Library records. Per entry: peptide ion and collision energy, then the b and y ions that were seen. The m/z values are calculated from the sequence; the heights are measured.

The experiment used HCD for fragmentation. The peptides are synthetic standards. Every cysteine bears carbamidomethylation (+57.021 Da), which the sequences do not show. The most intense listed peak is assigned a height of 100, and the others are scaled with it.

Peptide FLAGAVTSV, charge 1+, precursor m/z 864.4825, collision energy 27
205.118	8.6 y2
261.160	18.1 b2
306.166	19.7 y3
332.197	11.9 b3
389.218	24.1 b4
405.234	8.5 y4
460.255	100.0 b5
476.271	4.2 y5
533.293	8.1 y6
559.324	67.6 b6
604.330	12.2 y7
660.372	23.5 b7
717.414	1.1 y8
747.404	8.4 b8

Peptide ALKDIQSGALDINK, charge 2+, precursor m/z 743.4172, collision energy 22
147.113	6.5 y1
185.128	2.3 b2
261.156	25.1 y2
313.223	7.3 b3
374.240	29.8 y3
428.250	18.4 b4
489.267	22.0 y4
541.334	32.4 b5
602.351	10.5 y5
651.357	100.0 y12 2+
669.393	23.2 b6
673.388	2.8 y6
707.899	10.5 y13 2+
730.409	16.0 y7
756.425	11.7 b7
817.441	42.1 y8
884.484	9.1 b9
945.500	45.0 y9
997.568	13.0 b10
1058.584	26.9 y10
1112.595	31.2 b11
1173.611	45.5 y11
1225.679	20.0 b12
1301.706	3.6 y12
1339.722	7.4 b13

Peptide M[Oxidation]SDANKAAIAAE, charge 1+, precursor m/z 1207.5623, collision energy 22
350.102	1.5 b3
421.139	3.2 b4
535.182	8.5 b5
663.277	12.6 b6
673.388	7.7 y7
734.314	30.8 b7
787.431	3.7 y8
805.351	37.4 b8
858.468	10.8 y9
918.435	100.0 b9
973.495	3.2 y10
989.472	57.3 b10
1060.509	53.6 b11
1060.527	53.6 y11

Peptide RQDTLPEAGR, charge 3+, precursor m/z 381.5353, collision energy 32
175.119	72.1 y1
265.140	29.3 y5 2+
285.167	14.3 b2
303.178	54.7 y3
400.194	50.9 b3
432.220	45.8 y4
501.242	78.2 b4
529.273	100.0 y5
614.326	16.9 b5

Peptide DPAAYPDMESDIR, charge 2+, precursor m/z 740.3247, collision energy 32
175.119	16.1 y1
213.087	22.8 b2
284.124	63.6 b3
288.203	37.9 y2
355.161	62.2 b4
481.716	6.3 y8 2+
518.225	16.3 b5
563.248	4.9 y9 2+
750.345	18.3 y6
865.372	5.0 y7
962.425	100.0 y8
1125.488	32.5 y9
1196.525	15.7 y10
1267.562	4.6 y11

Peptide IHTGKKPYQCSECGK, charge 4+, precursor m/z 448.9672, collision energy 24
147.113	7.1 y1
182.586	6.3 y3 2+
204.134	20.1 y2
251.150	55.9 b2
269.161	3.1 b5 2+
290.623	5.2 y5 2+
309.180	2.1 b8 3+
333.208	7.9 b6 2+
351.866	14.1 b9 3+
352.198	11.5 b3
364.165	92.8 y3
370.639	18.8 y6 2+
405.210	16.7 b10 3+
434.220	14.6 b11 3+
463.266	3.6 b8 2+
477.235	10.7 b12 3+
493.208	78.8 y4
514.906	38.8 y13 3+
527.296	20.7 b9 2+
537.314	2.5 b5
549.585	5.9 b14 3+
560.592	100.0 y14 3+
564.726	9.8 y9 2+
580.240	92.4 y5
607.311	8.7 b10 2+
628.774	7.1 y10 2+
650.827	11.5 b11 2+
715.348	7.0 b12 2+
721.332	4.0 y12 2+
740.270	52.9 y6
771.856	4.6 y13 2+
868.329	2.1 y7

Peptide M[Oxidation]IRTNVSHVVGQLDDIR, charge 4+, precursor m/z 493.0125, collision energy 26
175.119	10.8 y1
259.632	4.4 y4 2+
288.203	78.3 y2
316.174	11.1 y5 2+
352.187	3.5 b9 3+
366.197	1.2 b6 2+
385.210	1.6 b10 3+
403.230	38.2 y3
446.903	5.5 b12 3+
478.243	51.4 b8 2+
518.257	94.8 y4
527.777	47.1 b9 2+
570.308	1.5 y15 3+
577.311	36.7 b10 2+
605.822	45.8 b11 2+
631.341	46.7 y5
669.851	100.0 b12 2+
726.384	4.5 y13 2+
726.393	4.5 b13 2+
731.387	1.8 b6
816.421	9.8 y7
818.419	8.7 b7
915.489	1.5 y8
955.478	3.5 b8

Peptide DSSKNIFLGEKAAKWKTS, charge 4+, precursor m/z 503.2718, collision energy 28
106.050	2.0 y1
203.066	4.4 b2
207.098	3.2 y2
266.622	1.0 b5 2+
323.164	2.5 b6 2+
335.193	2.7 y3
369.205	3.0 y10 3+
396.698	5.8 b7 2+
406.900	12.5 y11 3+
418.193	4.1 b4
453.240	0.8 b8 2+
455.922	6.8 y12 3+
460.272	4.0 y8 2+
481.751	0.8 b9 2+
497.272	1.3 b14 3+
521.272	3.5 y4
524.793	2.9 y9 2+
532.236	13.3 b5
553.304	81.0 y10 2+
574.330	3.4 y15 3+
601.997	1.3 b16 3+
603.340	17.2 y16 3+
609.846	100.0 y11 2+
632.351	5.4 y17 3+
635.679	0.9 b17 3+
645.320	48.4 b6
649.367	1.8 y5
683.380	18.4 y12 2+
720.404	2.6 y6
791.441	4.4 y7
792.389	15.6 b7
796.943	2.6 y14 2+
919.536	1.1 y8

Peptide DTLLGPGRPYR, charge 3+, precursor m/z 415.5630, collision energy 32
175.119	12.5 y1
217.082	13.7 b2
296.172	0.7 y4 2+
324.682	0.6 y5 2+
330.166	2.4 b3
338.182	0.3 y2
373.209	13.1 y6 2+
401.720	77.4 y7 2+
435.235	11.4 y3
458.262	100.0 y8 2+
514.804	66.0 y9 2+
565.327	1.5 y10 2+
591.336	0.4 y4
648.358	0.3 y5
745.410	0.7 y6
802.432	1.8 y7
915.516	0.2 y8

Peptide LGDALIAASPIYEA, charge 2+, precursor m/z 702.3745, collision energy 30
171.113	19.8 b2
219.098	28.3 y2
286.140	21.1 b3
357.177	61.3 b4
382.161	44.8 y3
470.261	100.0 b5
592.298	70.6 y5
654.382	25.7 b7
679.330	31.2 y6
812.451	27.0 b9
909.504	36.3 b10
1022.588	64.5 b11